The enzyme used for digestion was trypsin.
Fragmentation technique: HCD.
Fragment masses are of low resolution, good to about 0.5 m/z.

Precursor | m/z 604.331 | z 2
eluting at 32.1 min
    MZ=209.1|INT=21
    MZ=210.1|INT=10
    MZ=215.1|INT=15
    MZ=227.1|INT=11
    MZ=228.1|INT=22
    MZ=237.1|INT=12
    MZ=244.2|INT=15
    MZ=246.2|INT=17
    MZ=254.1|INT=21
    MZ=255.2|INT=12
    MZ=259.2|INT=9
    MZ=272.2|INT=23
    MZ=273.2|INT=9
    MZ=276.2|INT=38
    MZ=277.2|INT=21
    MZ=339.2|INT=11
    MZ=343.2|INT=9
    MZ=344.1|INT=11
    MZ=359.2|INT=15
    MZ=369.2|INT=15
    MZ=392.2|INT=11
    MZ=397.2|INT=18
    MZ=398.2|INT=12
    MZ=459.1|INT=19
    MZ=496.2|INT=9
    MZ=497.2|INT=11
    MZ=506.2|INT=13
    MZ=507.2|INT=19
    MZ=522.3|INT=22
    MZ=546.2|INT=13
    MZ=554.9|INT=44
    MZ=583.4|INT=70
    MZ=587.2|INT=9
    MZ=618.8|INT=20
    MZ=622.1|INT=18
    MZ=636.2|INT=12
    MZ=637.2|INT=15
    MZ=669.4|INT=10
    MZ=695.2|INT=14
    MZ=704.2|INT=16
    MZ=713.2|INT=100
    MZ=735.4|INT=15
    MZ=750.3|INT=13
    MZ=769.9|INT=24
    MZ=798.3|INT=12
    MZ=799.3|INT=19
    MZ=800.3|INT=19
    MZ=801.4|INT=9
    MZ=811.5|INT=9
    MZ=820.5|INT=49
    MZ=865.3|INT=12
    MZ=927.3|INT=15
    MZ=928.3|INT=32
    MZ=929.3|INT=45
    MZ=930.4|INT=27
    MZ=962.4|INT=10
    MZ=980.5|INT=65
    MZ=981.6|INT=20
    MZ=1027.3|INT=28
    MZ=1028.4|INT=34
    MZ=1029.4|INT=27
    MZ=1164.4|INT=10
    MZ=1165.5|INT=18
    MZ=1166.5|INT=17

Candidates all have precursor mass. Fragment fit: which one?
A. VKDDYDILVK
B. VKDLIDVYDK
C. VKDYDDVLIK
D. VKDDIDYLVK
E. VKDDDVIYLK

Candidate D: VKDDIDYLVK. Matched b and y ion counts: 10 for A, 6 for B, 7 for C, 12 for D and 6 for E.

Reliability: 99%
Peak identities:
y8 980.5
y9++ 554.9
y4 522.3
b2 228.1
y8 iso1 981.6
y2 246.2
y5 637.2
y3 359.2
y6 750.3
y7 865.3
b8 962.4
b3 343.2